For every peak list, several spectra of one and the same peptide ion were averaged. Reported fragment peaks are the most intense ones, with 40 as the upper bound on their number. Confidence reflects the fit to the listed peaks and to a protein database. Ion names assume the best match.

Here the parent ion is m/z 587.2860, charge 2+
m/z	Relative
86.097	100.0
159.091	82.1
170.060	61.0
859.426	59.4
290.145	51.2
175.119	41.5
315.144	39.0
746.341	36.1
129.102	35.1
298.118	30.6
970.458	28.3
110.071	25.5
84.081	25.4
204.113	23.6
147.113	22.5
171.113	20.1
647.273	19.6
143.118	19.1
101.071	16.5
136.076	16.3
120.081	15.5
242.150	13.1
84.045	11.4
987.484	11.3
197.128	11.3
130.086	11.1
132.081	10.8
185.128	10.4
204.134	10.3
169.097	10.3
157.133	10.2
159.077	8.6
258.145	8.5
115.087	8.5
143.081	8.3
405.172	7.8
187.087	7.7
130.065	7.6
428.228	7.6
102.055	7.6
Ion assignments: 84.045 is imm. Q-NH3, 86.097 is imm. L/I, 101.071 is imm. Q, 159.091 is imm. W, 175.119 is y1+, 242.150 is internal QI, 290.145 is y2+, 298.118 is b2-NH3+, 315.144 is b2+, 405.172 is y3+, 428.228 is b3+, 647.273 is y5+, 746.341 is y6+, 859.426 is y7+, 970.458 is y8-NH3+, 987.484 is y8+
Top hit: WQIVNQN(deam)DR
Estimated confidence: confident, 98%
Bonds covered: 7 of 8

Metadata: The sample analysed here came from Escherichia coli. Method used for fragmentation: HCD.